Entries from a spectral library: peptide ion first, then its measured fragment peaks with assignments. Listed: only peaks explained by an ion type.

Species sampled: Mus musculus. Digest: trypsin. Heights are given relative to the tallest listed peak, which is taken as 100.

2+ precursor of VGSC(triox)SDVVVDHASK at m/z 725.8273
110.071, 8% (immonium H)
129.102, 31% (a2+)
130.086, 14% (y1-NH3+)
147.112, 26% (y1+)
157.097, 15% (b2+)
209.105, 9% (int HA)
234.145, 14% (y2+)
244.131, 24% (b3+)
287.171, 55% (y3-H2O+)
305.182, 19% (y3+)
324.129, 9% (int DHA)
352.161, 6% (int VDH)
395.125, 11% (b4+)
411.161, 7% (int DHAS)
424.229, 6% (y4-H2O+)
442.240, 37% (y4+)
454.161, 17% (a5+)
464.143, 16% (b5-H2O+)
482.154, 34% (b5+)
485.251, 8% (y9++)
528.769, 11% (y10++)
539.253, 9% (y5-H2O+)
557.267, 58% (y5+)
579.170, 34% (b6-H2O+)
597.181, 72% (b6+)
638.328, 12% (y6-H2O+)
656.336, 96% (y6+)
668.250, 9% (a7+)
678.238, 6% (b7-H2O+)
696.251, 22% (b7+)
737.397, 10% (y7-H2O+)
755.404, 100% (y7+)
795.317, 8% (b8+)
854.469, 38% (y8+)
969.499, 46% (y9+)
1056.527, 22% (y10+)
Reliability: 0.90

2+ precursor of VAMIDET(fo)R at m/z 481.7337
102.055, 16% (immonium E)
104.053, 34% (immonium M)
143.118, 62% (a2+)
158.092, 10% (y1-NH3+)
171.113, 59% (b2+)
175.118, 25% (y1+)
304.163, 18% (y2+)
433.205, 26% (y3+)
531.206, 9% (y4-NH3+)
548.230, 75% (y4+)
641.293, 10% (b6-H2O+)
661.315, 76% (y5+)
792.353, 100% (y6+)
863.390, 59% (y7+)
Reliability: 0.90